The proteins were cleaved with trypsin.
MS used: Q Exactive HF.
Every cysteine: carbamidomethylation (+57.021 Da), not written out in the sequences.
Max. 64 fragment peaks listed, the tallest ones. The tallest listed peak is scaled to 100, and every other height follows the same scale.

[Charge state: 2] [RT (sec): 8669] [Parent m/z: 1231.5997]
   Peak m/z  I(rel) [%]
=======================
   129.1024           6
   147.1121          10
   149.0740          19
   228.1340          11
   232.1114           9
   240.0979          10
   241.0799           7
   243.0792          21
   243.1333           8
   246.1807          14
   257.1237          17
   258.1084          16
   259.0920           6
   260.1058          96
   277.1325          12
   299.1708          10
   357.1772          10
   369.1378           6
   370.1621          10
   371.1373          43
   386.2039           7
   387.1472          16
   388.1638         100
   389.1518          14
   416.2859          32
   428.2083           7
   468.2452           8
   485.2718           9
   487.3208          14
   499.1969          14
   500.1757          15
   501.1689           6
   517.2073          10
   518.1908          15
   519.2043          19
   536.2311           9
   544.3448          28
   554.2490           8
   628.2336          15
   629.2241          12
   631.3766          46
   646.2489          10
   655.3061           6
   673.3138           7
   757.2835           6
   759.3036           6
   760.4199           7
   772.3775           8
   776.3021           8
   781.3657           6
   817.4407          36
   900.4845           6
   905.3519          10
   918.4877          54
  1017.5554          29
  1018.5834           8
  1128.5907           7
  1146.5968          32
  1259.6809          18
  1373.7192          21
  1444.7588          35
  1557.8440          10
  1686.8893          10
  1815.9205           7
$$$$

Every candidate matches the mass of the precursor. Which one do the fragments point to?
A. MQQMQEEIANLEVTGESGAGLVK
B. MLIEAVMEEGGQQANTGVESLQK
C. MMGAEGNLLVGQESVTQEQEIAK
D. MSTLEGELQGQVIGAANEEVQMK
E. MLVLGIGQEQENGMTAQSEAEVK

Candidate A, MQQMQEEIANLEVTGESGAGLVK. Matched b and y ions stand at 22 for A, 2 for B, 1 for C, 1 for D and 2 for E.

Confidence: very high, 99%
Assignments: 129.10 = y1-H2O, 147.11 = y1, 228.13 = internal-NL, 232.11 = a2, 240.10 = internal-QE-H2O, 241.08 = internal-EE-H2O, 243.08 = b2-NH3, 243.13 = internal-EI, 246.18 = y2, 257.12 = internal-QQ, 258.11 = internal-QE, 259.09 = internal-EE, 260.11 = b2, 299.17 = internal-IAN, 357.18 = internal-NLE, 369.14 = internal-QEE-H2O, 371.14 = b3-NH3, 387.15 = internal-QEE, 388.16 = b3, 416.29 = y4, 487.32 = y5, 517.21 = internal-QMQE, 518.19 = internal-MQEE, 519.20 = b4, 544.34 = y6, 631.38 = y7, 760.42 = y8, 776.30 = b6, 817.44 = y9, 900.48 = y10-H2O, 905.35 = b7, 918.49 = y10, 1017.56 = y11, 1128.59 = y12-H2O, 1146.60 = y12, 1259.68 = y13, 1373.72 = y14, 1444.76 = y15, 1557.84 = y16, 1686.89 = y17, 1815.92 = y18